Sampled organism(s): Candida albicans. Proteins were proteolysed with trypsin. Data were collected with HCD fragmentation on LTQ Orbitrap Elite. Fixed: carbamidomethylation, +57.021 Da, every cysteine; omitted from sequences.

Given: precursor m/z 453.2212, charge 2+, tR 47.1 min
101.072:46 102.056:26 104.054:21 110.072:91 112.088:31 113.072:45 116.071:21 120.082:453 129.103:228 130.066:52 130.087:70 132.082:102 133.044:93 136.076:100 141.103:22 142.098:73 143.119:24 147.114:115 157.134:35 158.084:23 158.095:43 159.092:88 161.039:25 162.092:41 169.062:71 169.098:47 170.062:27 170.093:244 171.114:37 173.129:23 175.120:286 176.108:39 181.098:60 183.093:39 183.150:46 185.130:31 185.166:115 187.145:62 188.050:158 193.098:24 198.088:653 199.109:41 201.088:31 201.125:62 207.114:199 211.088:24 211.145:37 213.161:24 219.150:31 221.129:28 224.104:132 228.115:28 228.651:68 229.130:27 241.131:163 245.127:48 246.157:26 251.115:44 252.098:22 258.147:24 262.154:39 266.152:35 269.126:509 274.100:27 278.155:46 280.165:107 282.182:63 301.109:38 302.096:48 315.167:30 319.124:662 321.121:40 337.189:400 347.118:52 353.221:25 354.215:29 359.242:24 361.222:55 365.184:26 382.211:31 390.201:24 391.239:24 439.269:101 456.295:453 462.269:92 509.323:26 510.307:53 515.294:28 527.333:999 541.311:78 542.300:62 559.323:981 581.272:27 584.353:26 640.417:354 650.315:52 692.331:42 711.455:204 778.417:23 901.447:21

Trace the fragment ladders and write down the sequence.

For precursor m/z 453.2212 and charge 2+: neutral mass 904.428 Da.

From the C-terminus, the y series, with water plus one proton (19.018) as its origin:
y1 175.120: +156.102 = R
y2 262.154: +87.034 = S
y3 361.222: +99.068 = V
y4 462.269: +101.047 = T
y5 559.323: +97.054 = P
Remaining mass between the last y ion and MH+: 346.11 = a gap that may be C(+57.02) + W (this step gives no order)

These singly charged ions give only part of the sequence: [346.11]PTVSR.

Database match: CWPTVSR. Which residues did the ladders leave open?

C(cam)W accounts for the 346.11 gap (calc. 346.110).
Its calculated mass is 904.423 Da, and the precursor gives 904.428.

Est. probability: 99%
Fragment matches: 112.088 = immonium R-17, 133.044 = a1, 158.095 = y1-17, 159.092 = immonium W, 175.120 = y1, 245.127 = y2-17, 262.154 = y2, 280.165 = y5^2, 319.124 = a2, 347.118 = b2, 361.222 = y3, 462.269 = y4, 541.311 = y5-18, 542.300 = y5-17, 559.323 = y5